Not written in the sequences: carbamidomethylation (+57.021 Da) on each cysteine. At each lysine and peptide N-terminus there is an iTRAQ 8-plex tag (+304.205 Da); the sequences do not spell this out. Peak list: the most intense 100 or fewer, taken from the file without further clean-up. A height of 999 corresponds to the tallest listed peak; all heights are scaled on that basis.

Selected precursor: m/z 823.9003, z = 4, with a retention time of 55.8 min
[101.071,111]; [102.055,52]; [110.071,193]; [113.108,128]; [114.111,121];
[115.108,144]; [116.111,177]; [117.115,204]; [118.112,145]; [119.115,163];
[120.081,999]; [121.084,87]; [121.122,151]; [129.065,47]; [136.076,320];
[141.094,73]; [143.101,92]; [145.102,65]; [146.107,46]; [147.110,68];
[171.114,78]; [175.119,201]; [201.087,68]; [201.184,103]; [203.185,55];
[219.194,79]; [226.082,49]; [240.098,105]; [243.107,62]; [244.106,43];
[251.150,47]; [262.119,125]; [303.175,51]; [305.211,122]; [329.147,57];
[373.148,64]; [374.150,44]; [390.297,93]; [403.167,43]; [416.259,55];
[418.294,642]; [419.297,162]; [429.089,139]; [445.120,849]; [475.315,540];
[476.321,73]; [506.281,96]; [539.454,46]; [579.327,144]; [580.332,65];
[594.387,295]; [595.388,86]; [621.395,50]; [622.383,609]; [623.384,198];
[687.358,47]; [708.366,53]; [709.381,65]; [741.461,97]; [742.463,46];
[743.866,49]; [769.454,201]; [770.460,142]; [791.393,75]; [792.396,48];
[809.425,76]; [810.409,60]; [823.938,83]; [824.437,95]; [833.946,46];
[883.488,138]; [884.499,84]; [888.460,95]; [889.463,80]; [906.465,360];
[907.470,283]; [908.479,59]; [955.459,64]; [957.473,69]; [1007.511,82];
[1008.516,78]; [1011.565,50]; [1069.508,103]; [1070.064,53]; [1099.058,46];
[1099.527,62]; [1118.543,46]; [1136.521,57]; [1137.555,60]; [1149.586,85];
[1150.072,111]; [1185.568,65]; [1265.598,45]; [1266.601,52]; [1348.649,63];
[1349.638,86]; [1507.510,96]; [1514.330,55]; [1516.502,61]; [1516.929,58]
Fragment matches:
101.071,Imm-Q
102.055,Imm-E
110.071,Imm-H
113.108,reporter ion
114.111,reporter ion
115.108,reporter ion
116.111,reporter ion
117.115,reporter ion
118.112,reporter ion
119.115,reporter ion
121.122,reporter ion
136.076,Imm-Y
175.119,y1
201.087,internal AE
243.107,internal NQ
251.150,internal LH
262.119,internal FN
303.175,y2
305.211,whole tag
329.147,internal AEQ
390.297,a1
416.259,y3
418.294,b1
419.297,b1 13C
475.315,b2
476.321,b2 13C
579.327,y4
580.332,y4 13C
594.387,a3
595.388,a3 13C
622.383,b3
623.384,b3 13C
708.366,y5
741.461,a4
742.463,a4 13C
769.454,b4
770.460,b4 13C
791.393,y6-H2O
792.396,y6-H2O 13C
809.425,y6
883.488,b5
884.499,b5 13C
888.460,y7-H2O
889.463,y7-H2O 13C
906.465,y7
907.470,y7 13C
908.479,y7 13C2
1007.511,y8
1008.516,y8 13C
1011.565,b6
1118.543,y9-H2O
1185.568,b17-NH3²⁺
1265.598,y10
1266.601,y10 13C
1348.649,b20-H2O²⁺
Best hit: IGFFNQQYAEQLHM[Oxidation]EETPTEYLQR
Confidence: 0.99
Close rivals: none
PTMs: oxidation on M14
Formula: C140[13C]7H218N37[15N]O46S
Error: -2.8 ppm
Share of listed intensity explained: 62%
Cleavages seen: 15 of 23
Neutral mass: 3291.572 Da
Residues the ladder does not order: Q7-M14

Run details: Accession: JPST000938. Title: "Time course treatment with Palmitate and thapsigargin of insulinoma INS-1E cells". The sample analysed here came from Rattus rattus. Rat INS-1E insulinoma cells were treated with palmitate or thapsigargin over a time course (0, 4, 16, 24 h) in biological duplicate, each set labelled with iTRAQ 8-plex. The study maps the beta-cell proteome response to lipotoxicity and ER stress. The sample: material: INS-1E insulinoma cells; strain: INS-1E. Digestion: trypsin. Fragmentation: HCD; instrument: LTQ Orbitrap Velos.